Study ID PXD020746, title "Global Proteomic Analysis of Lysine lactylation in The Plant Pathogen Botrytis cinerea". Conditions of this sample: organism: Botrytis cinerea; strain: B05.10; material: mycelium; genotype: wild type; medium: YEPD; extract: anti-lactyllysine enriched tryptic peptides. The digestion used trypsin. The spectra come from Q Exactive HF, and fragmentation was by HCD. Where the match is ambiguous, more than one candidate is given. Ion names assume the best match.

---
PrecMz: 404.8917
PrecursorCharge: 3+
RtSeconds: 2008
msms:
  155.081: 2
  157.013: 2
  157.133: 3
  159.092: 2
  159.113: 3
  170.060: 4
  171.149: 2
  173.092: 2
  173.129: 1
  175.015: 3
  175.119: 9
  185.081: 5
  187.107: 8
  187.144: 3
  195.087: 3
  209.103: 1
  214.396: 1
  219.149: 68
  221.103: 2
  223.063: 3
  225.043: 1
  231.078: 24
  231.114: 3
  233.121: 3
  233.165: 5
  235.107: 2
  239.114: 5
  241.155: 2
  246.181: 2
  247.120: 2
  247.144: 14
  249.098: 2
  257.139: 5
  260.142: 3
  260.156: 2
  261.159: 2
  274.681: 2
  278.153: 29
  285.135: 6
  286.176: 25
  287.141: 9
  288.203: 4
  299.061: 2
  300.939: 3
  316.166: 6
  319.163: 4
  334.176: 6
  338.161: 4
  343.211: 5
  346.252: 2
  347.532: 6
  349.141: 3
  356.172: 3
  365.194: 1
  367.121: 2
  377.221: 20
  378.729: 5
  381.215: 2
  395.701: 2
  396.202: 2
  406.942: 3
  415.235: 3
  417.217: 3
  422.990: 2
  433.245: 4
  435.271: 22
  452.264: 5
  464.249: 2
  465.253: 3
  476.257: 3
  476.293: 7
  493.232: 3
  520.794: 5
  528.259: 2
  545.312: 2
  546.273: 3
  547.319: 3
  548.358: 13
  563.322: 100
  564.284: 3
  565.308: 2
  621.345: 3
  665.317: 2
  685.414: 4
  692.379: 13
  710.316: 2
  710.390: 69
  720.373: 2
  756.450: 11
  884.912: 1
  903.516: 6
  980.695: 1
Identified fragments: y1 +R at 175.119, y2 +I at 288.203, y3 +F at 435.271, y4 +L at 548.358, y4(2+) at 274.681, y5 +H at 685.414, y5(2+) at 343.211, y6 +A at 756.450, y6(2+) at 378.729, y7 +F at 903.516, y7(2+) at 452.264, y8(2+) +H at 520.794, y8(3+) at 347.532, y9(3+) +T at 381.215, b2 +AT at 173.092, b5 +HFA at 528.259, b6 +H at 665.317, b2-H2O at 155.081
Possible identities: {"ATHFAHLFIR": "90%"}
Chemical formula: C58H85N17O12 | Calculated mass: 1211.6564 Da | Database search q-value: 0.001 | Measured neutral mass: 1211.653 Da | Peptide ends: one end was not made by the enzyme